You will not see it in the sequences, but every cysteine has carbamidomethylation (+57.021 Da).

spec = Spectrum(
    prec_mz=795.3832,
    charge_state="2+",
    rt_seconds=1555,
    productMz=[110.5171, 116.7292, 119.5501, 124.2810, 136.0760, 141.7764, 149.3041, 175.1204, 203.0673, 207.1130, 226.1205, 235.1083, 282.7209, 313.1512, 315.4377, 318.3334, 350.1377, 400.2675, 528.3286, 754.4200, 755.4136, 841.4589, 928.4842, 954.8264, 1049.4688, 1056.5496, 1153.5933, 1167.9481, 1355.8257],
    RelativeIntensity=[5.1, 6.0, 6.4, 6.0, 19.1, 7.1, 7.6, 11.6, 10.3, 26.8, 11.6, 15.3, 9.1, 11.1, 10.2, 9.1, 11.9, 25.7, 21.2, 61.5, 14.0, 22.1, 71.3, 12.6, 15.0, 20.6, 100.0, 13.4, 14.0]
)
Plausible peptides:
- YADSPGASSPEQPKR (firm)
Molecular formula: C67H104N20O25; Theoretical neutral mass: 1588.7481 Da; Backbone bonds with an ion: 10 of 14; Source protein: ETS-related transcription factor Elf-1 (ELF1, P32519); Protein's organism: Homo sapiens
Ion assignments: {"136.08": "Y immonium", "175.12": "y1", "203.07": "internal DS", "207.11": "a2", "226.12": "internal QP", "235.11": "b2", "313.15": "internal SPGA", "350.14": "b3", "400.27": "y3", "528.33": "y4", "754.42": "y6", "841.46": "y7", "928.48": "y8", "1056.55": "y10", "1153.59": "y11"}

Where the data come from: Sample organism: Homo sapiens. Proteolysis was carried out with trypsin. Peptide fragmentation: HCD.